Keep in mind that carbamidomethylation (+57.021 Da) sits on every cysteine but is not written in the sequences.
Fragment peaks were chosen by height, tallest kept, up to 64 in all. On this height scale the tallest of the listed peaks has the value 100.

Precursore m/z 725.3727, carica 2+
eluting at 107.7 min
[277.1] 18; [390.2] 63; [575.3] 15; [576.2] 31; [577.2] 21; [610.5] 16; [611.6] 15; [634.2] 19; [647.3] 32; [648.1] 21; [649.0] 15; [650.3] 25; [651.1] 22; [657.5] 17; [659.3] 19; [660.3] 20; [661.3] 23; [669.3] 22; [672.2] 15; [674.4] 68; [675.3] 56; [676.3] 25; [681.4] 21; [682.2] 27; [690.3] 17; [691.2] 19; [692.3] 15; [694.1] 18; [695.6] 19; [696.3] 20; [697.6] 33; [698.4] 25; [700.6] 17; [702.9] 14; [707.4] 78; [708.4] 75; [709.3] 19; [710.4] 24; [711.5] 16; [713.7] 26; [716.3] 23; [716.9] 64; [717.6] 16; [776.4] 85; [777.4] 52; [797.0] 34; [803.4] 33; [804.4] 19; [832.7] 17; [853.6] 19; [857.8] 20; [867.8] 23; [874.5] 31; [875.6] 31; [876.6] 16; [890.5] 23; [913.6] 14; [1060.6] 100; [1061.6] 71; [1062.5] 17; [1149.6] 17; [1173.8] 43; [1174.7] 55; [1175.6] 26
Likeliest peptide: VAVQYIEAWISGN
Est. probability: 65%
Identified fragments: 1060.6 -> b9 | 776.4 -> y7 | 1061.6 -> b9 M+1 | 674.4 -> b6 | 390.2 -> y4 | 777.4 -> y7 M+1 | 1173.8 -> b10 | 803.4 -> b7 | 647.3 -> y6 | 576.2 -> y5 | 874.5 -> b8 | 716.3 -> p-H2O++ | 804.4 -> b7 M+1 | 277.1 -> y3

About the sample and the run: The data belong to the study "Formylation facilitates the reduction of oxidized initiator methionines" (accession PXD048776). Material from Escherichia coli was analysed. The study asks how formylation or acetylation of initiator methionines affects their oxidation and their enzymatic reduction by methionine sulfoxide reductases. These two runs appear to be in vitro assays of a formylated MobB N-terminal substrate reduced by MsrA or by MsrB. Conditions of this sample: method: C18 nanoLC, Orbitrap Fusion Lumos, positive mode, DDA CID. Peptides were produced with trypsin as the protease. Fragmentation technique: CID. MS2 resolution: low (0.5 m/z tolerance).